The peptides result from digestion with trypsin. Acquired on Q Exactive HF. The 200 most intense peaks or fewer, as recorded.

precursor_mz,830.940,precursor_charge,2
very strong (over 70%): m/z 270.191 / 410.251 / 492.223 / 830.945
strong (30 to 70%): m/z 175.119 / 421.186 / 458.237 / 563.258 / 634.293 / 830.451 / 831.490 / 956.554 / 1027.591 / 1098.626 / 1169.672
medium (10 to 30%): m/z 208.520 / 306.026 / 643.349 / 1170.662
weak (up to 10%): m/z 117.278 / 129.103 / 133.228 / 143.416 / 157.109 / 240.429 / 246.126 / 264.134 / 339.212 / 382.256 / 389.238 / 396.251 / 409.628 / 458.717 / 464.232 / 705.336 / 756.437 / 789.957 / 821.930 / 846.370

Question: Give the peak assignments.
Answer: y1-H2O 157.109, y1 175.119, b2 270.191, b3 421.186, y4 458.237, a4 464.232, b4 492.223, b5 563.258, b6 634.293, y6 643.349, b7 705.336, y7 756.437, parent++ 830.945, y9 956.554, y10 1027.591, y11 1098.626, y12 1169.672

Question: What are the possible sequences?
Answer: RLC[+47.9847]AAAASILGKPADR
Confidence: fairly confident, 85%

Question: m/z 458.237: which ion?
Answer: That's y4 at m/z 458.237, in other words the last 4 residues (PADR), charge 1+.

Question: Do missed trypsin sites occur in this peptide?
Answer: The count is 1, after R1.

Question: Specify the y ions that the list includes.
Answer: y1, y4, y6, y7, y9, y10, y11 and y12.